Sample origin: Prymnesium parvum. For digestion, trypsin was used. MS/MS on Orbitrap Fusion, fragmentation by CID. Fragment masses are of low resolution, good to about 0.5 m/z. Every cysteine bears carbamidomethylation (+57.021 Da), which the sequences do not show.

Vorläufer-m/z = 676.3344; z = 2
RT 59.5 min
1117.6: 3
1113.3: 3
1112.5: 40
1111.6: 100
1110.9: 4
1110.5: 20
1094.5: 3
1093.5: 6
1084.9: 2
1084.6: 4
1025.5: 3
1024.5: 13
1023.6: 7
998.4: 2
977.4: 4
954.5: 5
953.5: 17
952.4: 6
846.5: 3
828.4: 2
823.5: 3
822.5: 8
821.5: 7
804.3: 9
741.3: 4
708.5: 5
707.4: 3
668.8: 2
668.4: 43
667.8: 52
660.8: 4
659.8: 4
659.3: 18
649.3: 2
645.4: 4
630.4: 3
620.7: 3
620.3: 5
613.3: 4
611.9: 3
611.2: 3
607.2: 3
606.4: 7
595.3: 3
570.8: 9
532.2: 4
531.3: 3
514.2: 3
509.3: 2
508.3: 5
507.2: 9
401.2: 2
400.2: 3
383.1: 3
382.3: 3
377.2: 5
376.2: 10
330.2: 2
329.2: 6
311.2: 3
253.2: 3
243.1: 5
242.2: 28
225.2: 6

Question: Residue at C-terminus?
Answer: The residue is lysine (K).

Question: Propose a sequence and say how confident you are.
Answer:
1. IQSAMNTVMGTAK 0.99

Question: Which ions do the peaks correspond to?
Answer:
225.2 → b2-NH3
242.2 → b2
311.2 → b3-H2O
329.2 → b3
376.2 → y4
400.2 → b4
507.2 → y5
514.2 → b5-NH3
531.3 → b5
606.4 → y6
607.2 → y6+i
645.4 → b6
667.8 → precursor-H2O^2
707.4 → y7
804.3 → y8-NH3
821.5 → y8
828.4 → b8-NH3
952.4 → y9
1023.6 → y10
1093.5 → y11-NH3
1094.5 → y11-NH3+i
1110.5 → y11
1117.6 → b11-NH3

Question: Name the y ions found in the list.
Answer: y4, y5, y6, y7, y8, y9, y10 and y11.